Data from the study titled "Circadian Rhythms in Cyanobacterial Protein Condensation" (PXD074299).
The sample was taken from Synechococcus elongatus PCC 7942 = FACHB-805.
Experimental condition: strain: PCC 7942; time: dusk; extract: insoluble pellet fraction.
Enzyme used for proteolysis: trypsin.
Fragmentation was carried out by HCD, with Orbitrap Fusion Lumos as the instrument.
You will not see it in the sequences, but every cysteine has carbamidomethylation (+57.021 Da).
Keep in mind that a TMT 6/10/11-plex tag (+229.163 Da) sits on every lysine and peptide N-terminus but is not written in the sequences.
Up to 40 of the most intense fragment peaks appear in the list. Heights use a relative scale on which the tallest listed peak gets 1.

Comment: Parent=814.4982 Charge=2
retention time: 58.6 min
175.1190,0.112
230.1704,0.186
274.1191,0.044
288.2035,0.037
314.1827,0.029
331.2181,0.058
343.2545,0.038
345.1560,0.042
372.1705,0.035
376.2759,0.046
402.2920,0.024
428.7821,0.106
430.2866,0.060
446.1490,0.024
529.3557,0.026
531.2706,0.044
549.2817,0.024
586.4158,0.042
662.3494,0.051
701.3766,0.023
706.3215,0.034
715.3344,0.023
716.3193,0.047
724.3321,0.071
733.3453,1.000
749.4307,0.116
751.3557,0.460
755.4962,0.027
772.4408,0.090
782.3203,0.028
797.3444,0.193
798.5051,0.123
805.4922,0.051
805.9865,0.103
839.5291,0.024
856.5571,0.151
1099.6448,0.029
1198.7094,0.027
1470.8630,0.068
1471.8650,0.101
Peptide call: TVVGAN(deam)NRPLK
Match confidence: very high
Other possibilities: none found
Molecular formula: C66[13C]8H128N18[15N]2O20
Precursor mass error: -0.3 ppm
Matched intensity: 27%
Cleavages seen: 6 of 10
Observed mass: 1626.982 Da
Order not fixed by the main ion series: G4-N6, N7-R8, P9-L10
Peak labels: cleaved tag 230.1704, b1 331.2181, y1 376.2759, a2 402.2920, y5(2+) 428.7821, b2 430.2866, b3 529.3557, y3 586.4158, b6 772.4408, precursor-H2O(2+) 805.4922, precursor-NH3(2+) 805.9865, y5-NH3 839.5291, y5 856.5571, y8 1099.6448, y9 1198.7094